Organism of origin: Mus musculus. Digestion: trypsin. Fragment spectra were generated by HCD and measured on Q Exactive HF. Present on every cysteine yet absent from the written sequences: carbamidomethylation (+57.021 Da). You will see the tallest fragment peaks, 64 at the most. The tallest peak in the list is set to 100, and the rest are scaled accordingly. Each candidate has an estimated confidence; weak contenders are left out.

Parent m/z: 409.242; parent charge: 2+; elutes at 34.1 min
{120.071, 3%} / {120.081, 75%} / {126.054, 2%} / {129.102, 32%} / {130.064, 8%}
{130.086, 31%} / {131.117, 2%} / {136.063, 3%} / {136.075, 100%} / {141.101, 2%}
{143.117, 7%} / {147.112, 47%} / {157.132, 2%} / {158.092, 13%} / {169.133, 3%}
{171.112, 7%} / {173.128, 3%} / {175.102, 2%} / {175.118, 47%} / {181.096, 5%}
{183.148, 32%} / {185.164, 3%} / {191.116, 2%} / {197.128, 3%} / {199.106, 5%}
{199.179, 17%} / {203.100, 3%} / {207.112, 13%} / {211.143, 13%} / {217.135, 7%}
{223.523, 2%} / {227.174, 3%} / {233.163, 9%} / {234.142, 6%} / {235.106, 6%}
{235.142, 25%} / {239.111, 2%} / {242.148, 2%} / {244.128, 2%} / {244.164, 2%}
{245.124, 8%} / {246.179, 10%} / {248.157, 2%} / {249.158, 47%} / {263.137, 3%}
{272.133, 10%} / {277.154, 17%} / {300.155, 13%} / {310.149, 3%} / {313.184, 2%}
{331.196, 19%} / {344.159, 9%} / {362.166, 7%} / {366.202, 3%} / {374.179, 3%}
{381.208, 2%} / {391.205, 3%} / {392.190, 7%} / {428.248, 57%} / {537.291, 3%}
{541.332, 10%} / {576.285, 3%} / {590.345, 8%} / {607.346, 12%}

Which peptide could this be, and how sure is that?
YLLPPSK
Certainty: 95%

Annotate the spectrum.
* 129.102 = y1-18
* 130.086 = y1-17
* 136.075 = Imm-Y
* 147.112 = y1
* 183.148 = internal-LP-28
* 199.179 = internal-LL-28
* 211.143 = internal-LP
* 227.174 = internal-LL
* 234.142 = y2
* 249.158 = a2
* 277.154 = b2
* 313.184 = y3-18
* 331.196 = y3
* 428.248 = y4
* 541.332 = y5

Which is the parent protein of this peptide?
tRNA (34-2'-O)-methyltransferase regulator WDR6 (Wdr6, Q99ME2), residues 484 to 490.

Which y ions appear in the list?
y1, y2, y3, y4 and y5.

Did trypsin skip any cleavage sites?
It has none.

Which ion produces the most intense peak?
The peak at m/z 136.075 is Imm-Y: the immonium ion of tyrosine.